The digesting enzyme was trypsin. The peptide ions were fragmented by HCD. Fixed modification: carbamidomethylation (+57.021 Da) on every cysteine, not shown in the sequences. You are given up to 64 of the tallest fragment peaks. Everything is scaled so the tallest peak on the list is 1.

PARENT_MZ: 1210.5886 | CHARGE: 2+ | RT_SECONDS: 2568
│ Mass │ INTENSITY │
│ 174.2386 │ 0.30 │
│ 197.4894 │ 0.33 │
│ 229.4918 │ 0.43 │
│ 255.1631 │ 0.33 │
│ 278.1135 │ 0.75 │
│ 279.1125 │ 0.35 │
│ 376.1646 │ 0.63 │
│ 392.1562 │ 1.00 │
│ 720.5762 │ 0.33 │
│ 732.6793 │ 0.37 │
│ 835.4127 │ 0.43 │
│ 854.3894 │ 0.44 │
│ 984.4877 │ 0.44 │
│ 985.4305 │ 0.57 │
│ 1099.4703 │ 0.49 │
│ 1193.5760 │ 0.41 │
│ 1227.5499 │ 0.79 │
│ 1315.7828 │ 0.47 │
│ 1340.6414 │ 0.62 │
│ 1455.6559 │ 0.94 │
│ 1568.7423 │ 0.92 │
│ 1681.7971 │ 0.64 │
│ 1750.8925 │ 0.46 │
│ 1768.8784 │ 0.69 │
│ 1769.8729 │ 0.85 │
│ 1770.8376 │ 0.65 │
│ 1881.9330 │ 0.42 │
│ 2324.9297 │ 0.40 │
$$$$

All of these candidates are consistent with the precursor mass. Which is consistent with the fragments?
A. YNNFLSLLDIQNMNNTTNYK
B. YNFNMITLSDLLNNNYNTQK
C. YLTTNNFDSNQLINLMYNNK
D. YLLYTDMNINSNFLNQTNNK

The answer is A, YNNFLSLLDIQNMNNTTNYK. The number of matched b and y ions is 12 for A, 3 for B, 1 for C and 0 for D.

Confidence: high
Peak labels: 854.3894 = y7+, 985.4305 = y8+, 1099.4703 = y9+, 1227.5499 = y10+, 1340.6414 = y11+, 1455.6559 = y12+, 1568.7423 = y13+, 1681.7971 = y14+, 1768.8784 = y15+, 1881.9330 = y16+, 278.1135 = b2+, 392.1562 = b3+, 835.4127 = b7-NH3+, 376.1646 = int NNF, 1769.8729 = y15+ M+1